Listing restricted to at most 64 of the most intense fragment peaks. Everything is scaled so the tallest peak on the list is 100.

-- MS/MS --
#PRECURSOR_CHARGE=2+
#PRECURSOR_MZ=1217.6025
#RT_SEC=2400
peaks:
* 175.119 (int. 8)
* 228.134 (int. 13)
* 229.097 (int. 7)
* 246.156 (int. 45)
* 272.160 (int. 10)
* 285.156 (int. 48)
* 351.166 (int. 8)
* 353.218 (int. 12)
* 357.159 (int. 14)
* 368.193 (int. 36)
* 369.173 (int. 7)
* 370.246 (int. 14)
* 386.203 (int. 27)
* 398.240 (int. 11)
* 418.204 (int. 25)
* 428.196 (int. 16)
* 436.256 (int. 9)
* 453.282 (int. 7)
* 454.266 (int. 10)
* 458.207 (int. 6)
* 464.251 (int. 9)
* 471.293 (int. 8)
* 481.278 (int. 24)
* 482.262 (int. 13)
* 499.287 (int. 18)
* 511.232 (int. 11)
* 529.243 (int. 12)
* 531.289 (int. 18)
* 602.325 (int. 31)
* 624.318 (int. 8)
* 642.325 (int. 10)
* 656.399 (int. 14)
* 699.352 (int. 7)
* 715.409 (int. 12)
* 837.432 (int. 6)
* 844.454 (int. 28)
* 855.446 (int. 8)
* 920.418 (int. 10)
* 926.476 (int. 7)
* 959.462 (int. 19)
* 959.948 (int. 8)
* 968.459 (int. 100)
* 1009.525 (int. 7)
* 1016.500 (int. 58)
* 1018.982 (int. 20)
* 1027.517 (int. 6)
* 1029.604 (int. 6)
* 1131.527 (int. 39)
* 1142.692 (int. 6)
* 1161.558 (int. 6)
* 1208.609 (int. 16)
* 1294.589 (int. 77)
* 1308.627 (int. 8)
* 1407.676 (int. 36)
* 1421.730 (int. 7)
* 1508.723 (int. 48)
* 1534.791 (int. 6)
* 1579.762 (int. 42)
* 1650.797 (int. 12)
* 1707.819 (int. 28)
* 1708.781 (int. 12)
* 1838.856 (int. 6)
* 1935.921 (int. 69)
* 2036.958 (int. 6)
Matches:
* INGLTPMGAATLYDGDEIALGDAR [0.99]
Chemical formula: C104H168N28O37S; Monoisotopic mass: 2433.1846 Da; Backbone bonds with an ion: 20 of 23; Taxon: Akkermansia muciniphila; Order taken from the database: I1-N2, G15-D16, G21-D22
Peak annotations: 175.119 is y1, 228.134 is b2, 246.156 is y2, 272.160 is int. GLT, 285.156 is b3, 357.159 is int. PMGA, 370.246 is a4, 386.203 is int. NGLT, 398.240 is b4, 418.204 is y4, 428.196 is int. PMGAA, 471.293 is a5, 481.278 is b5-H2O, 482.262 is b5-NH3, 499.287 is b5, 529.243 is int. PMGAAT, 531.289 is y5, 602.325 is y6, 715.409 is y7, 837.432 is b9-H2O, 844.454 is y8, 855.446 is b9, 926.476 is b10, 959.948 is y19-NH3 2+, 968.459 is y19 2+, 1016.500 is y10, 1018.982 is y20 2+, 1027.517 is b11, 1131.527 is y11, 1294.589 is y12, 1407.676 is y13, 1508.723 is y14, 1579.762 is y15, 1650.797 is y16, 1707.819 is y17, 1838.856 is y18, 1935.921 is y19, 2036.958 is y20

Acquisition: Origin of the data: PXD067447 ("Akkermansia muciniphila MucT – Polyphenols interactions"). The origin of the sample is Akkermansia muciniphila ATCC BAA-835. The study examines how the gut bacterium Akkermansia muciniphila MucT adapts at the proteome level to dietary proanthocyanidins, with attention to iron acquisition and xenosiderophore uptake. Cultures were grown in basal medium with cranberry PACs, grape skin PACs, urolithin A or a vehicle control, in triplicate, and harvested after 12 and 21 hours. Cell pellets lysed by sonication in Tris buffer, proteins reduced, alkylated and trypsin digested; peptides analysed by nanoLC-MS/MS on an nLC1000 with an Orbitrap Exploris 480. Recorded for this sample: strain: MucT (ATCC BAA-835); material: cells; medium: basal medium; treatment: vehicle control; time: 21 h. The protease here was trypsin. Fragment spectra were generated by HCD and measured on Orbitrap Exploris 480.